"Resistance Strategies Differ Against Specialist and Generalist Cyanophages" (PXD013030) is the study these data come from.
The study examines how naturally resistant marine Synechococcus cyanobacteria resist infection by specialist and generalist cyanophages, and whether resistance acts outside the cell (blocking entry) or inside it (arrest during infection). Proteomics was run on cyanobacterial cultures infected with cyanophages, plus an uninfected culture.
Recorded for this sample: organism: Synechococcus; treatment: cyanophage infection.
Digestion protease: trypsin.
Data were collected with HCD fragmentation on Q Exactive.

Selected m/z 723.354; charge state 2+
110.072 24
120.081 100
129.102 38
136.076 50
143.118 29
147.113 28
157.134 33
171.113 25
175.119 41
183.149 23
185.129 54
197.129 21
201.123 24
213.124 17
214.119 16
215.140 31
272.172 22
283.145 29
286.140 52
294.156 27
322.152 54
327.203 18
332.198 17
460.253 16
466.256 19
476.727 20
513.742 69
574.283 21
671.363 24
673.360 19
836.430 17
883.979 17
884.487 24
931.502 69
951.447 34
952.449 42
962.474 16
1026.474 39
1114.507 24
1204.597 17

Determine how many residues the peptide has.
13 residues in total.

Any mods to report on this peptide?
Yes. Modification(s): deamidation on N9.

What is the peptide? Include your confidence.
{"LAFYDYVGN(+0.98)SPAK": "90%"}

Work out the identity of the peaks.
120.08 -> immonium F, 129.10 -> y1-H2O, 136.08 -> immonium Y, 147.11 -> y1, 157.13 -> a2, 185.13 -> b2, 201.12 -> y2-NH3, 332.20 -> b3, 574.28 -> y6, 673.36 -> y7, 951.45 -> y9, 1114.51 -> y10

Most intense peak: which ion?
At m/z 120.081 the ion is immonium F, which denotes the immonium ion of phenylalanine.

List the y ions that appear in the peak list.
y1, y6, y7, y9 and y10.

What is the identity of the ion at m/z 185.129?
m/z 185.129 is identified as b2, representing the first 2 residues (LA), charge 1+.